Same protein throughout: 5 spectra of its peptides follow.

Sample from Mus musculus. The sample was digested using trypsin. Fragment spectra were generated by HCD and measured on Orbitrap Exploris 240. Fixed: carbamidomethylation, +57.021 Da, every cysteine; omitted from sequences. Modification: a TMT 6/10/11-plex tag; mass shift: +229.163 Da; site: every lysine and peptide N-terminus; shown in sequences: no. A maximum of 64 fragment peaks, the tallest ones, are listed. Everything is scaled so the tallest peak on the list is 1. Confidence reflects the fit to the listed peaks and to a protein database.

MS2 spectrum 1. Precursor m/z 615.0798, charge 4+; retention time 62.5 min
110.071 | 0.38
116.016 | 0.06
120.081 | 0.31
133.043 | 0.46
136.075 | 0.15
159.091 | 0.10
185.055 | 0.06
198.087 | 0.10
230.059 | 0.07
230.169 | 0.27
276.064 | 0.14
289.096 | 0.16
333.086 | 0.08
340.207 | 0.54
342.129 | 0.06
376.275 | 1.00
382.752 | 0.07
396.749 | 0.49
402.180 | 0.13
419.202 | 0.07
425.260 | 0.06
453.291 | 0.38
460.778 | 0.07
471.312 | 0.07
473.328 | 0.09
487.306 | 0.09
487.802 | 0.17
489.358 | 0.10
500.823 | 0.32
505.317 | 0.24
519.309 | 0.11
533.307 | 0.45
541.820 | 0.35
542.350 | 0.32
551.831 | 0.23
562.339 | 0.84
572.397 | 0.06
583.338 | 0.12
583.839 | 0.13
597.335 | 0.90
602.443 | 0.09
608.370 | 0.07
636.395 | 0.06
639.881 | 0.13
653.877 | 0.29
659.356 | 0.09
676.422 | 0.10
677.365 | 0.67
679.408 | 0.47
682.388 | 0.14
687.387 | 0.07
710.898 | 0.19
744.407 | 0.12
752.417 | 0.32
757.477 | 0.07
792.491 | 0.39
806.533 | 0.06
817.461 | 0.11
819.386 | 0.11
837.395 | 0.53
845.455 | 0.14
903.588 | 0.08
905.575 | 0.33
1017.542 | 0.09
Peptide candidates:
#1 ALQHIICQLGGTVCDGEK, probability 0.99
Fragment annotation:
y1	376.275
y2	505.317
y3	562.339
y4	677.365
y5	837.395
y5++	419.202
b3	542.350
b4	679.408
b4++	340.207
b5	792.491
b5++	396.749
b6	905.575
b6++	453.291
b7++	533.307
b8++	597.335
b9++	653.877
b10++	682.388
b11++	710.898
y2-H2O	487.306
y4-H2O	659.356
y5-H2O	819.386
b12-H2O++	752.417
int CD	276.064
int CQ	289.096
int CDG	333.086
int ICQ	402.180
H immonium	110.071
C(cam) immonium	133.043
intact tag	230.169
Further peaks fit a co-eluting peptide: LTGADGTPPGFLLK, 3+, precursor 615.70. Ions: y2 489.358, y3 602.443, b5 687.387, b6 744.407, y5 806.533, b7 845.455, y6 903.588

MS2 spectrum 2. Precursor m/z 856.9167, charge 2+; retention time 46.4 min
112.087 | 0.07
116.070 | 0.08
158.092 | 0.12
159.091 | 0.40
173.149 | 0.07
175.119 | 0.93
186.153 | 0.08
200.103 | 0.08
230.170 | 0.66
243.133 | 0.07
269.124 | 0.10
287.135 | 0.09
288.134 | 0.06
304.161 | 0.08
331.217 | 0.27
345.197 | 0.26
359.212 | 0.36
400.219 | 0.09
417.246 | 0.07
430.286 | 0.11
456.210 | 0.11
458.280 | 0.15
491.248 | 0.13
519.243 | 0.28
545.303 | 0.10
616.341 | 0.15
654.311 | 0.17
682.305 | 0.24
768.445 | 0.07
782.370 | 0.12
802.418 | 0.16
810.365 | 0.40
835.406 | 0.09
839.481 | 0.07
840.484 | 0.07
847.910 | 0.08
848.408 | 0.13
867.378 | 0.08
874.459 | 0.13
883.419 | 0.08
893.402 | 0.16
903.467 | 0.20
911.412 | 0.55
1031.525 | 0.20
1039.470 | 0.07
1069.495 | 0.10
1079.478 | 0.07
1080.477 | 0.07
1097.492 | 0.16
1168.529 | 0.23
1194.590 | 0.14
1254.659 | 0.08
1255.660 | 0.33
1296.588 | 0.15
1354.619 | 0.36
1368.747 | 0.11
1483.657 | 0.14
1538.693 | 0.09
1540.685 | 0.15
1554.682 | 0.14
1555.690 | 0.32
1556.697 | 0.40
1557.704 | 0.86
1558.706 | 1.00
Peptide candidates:
#1 ECYQTWAQLER, probability 0.99
Fragment annotation:
y1	175.119
y2	304.161
y3	417.246
y4	545.303
y5	616.341
y6	802.418
y7	903.467
y8	1031.525
y9	1194.590
y10	1354.619
b1	359.212
b2	519.243
b3	682.305
b4	810.365
b5	911.412
b6	1097.492
b7	1168.529
b8	1296.588
y1-NH3	158.092
y2-NH3	287.135
y3-NH3	400.219
b5-H2O	893.402
b6-H2O	1079.478
a1	331.217
a2	491.248
a3	654.311
a4	782.370
a5	883.419
a6	1069.495
prec-H2O++	847.910
prec-NH3++	848.408
int AQ	200.103
int LE	243.133
int TW	288.134
R-NH3 immonium	112.087
W immonium	159.091
intact tag	230.170
b6-H2O 13C	1080.477

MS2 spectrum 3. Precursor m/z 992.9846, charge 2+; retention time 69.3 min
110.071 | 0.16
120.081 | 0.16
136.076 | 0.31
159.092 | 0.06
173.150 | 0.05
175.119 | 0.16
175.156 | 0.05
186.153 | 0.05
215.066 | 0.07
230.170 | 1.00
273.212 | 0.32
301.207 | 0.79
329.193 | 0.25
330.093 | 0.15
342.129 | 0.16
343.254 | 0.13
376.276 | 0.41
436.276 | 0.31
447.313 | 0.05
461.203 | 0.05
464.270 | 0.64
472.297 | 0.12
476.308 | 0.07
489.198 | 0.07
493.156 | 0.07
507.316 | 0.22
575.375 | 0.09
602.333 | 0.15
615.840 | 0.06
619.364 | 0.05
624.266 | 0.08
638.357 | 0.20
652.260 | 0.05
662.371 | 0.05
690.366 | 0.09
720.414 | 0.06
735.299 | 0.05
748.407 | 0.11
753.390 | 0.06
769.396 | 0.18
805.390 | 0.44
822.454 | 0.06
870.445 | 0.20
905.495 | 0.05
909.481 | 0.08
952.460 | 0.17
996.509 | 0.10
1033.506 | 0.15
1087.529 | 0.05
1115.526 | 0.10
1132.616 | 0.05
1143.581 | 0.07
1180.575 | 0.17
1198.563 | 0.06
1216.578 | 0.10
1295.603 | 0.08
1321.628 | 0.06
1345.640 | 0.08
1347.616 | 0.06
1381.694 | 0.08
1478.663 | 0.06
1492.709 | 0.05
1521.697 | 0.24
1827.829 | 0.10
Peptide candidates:
#1 AYPEDFYTMMMK, probability 0.99
Fragment annotation:
y1	376.276
y2	507.316
y3	638.357
y4	769.396
y5	870.445
y6	1033.506
y7	1180.575
y8	1295.603
y10	1521.697
b1	301.207
b2	464.270
b4	690.366
b5	805.390
b6	952.460
b7	1115.526
b8	1216.578
b9	1347.616
b10	1478.663
b8-H2O	1198.563
a1	273.212
a2	436.276
a4	662.371
a7	1087.529
int PED	342.129
int PEDF	489.198
int PEDFY	652.260
F immonium	120.081
Y immonium	136.076
intact tag	230.170

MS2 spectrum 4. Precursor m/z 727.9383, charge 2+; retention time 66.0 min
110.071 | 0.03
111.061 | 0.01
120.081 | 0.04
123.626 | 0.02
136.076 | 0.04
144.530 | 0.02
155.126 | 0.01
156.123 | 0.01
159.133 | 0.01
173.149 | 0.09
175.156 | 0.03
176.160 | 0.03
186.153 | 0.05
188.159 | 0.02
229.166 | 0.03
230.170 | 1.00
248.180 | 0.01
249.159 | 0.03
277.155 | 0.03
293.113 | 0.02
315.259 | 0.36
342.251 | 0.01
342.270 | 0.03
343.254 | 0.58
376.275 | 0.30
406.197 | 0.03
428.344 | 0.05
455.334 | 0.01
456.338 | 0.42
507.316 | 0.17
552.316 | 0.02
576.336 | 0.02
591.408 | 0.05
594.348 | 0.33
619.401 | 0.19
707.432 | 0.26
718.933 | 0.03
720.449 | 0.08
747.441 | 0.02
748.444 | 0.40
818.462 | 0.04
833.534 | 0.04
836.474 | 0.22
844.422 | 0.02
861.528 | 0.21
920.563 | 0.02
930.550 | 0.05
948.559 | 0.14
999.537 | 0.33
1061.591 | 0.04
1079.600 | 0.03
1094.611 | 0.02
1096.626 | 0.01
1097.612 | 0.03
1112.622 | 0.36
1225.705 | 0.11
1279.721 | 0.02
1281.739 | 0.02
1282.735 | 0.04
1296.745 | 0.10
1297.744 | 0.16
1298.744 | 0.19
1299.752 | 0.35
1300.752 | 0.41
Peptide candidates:
#1 ILYELSMK, probability 0.99
Fragment annotation:
y1	376.275
y2	507.316
y3	594.348
y4	707.432
y5	836.474
y6	999.537
y7	1112.622
b1	343.254
b2	456.338
b3	619.401
b4	748.444
b5	861.528
b6	948.559
b7	1079.600
y3-H2O	576.336
y5-H2O	818.462
y7-H2O	1094.611
b6-H2O	930.550
b7-H2O	1061.591
a1	315.259
a2	428.344
a3	591.408
a4	720.449
a5	833.534
a6	920.563
prec-H2O++	718.933
int LY-CO	249.159
int LY	277.155
int YE	293.113
int LYE	406.197
Y immonium	136.076
intact tag	230.170

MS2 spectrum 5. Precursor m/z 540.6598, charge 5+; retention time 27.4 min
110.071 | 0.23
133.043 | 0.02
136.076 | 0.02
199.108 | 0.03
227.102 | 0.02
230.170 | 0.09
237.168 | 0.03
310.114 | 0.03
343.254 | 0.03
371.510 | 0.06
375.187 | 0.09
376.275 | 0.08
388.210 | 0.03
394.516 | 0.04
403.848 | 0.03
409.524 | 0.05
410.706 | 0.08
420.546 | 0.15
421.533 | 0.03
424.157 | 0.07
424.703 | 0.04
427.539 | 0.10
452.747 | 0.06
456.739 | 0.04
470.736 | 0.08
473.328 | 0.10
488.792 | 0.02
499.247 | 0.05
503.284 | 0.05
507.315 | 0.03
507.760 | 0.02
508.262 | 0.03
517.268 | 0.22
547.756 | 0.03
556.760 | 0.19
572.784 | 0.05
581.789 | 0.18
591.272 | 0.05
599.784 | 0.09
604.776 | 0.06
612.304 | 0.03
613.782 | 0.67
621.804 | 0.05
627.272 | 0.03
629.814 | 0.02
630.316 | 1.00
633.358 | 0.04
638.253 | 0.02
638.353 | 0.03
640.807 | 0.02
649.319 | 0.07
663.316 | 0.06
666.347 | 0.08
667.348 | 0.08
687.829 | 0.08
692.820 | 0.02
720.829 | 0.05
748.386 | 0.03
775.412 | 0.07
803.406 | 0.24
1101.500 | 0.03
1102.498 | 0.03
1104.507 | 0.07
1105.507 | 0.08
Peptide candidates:
#1 ICYHHGDNVDPEERDCPK, probability 0.99
Fragment annotation:
y1	376.275
y2	473.328
y2++	237.168
y3	633.358
y4	748.386
y5++	452.747
y6++	517.268
y7++	581.789
y8++	630.316
y8+++	420.546
y9++	687.829
b1	343.254
b2	503.284
b3	666.347
b4	803.406
b5++	470.736
b6++	499.247
b7++	556.760
b7+++	371.510
b8++	613.782
b8+++	409.524
b9++	663.316
b10++	720.829
y6-H2O++	508.262
y7-H2O++	572.784
y8-NH3++	621.804
b7-H2O++	547.756
b8-H2O++	604.776
a3	638.353
a4	775.412
int PE-CO	199.108
int PE	227.102
int HGD	310.114
int HGDN	424.157
int PEERD	627.272
H immonium	110.071
C(cam) immonium	133.043
Y immonium	136.076
intact tag	230.170

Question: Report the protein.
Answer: Peroxisomal sarcosine oxidase (Pipox, Q9D826).

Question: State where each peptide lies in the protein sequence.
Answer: AYPEDFYTMMMK (58-69), ECYQTWAQLER (70-80), ALQHIICQLGGTVCDGEK (157-174), ICYHHGDNVDPEERDCPK (270-287), ILYELSMK (360-367).

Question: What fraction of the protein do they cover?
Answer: 17% of the protein: 67 of 390 residues.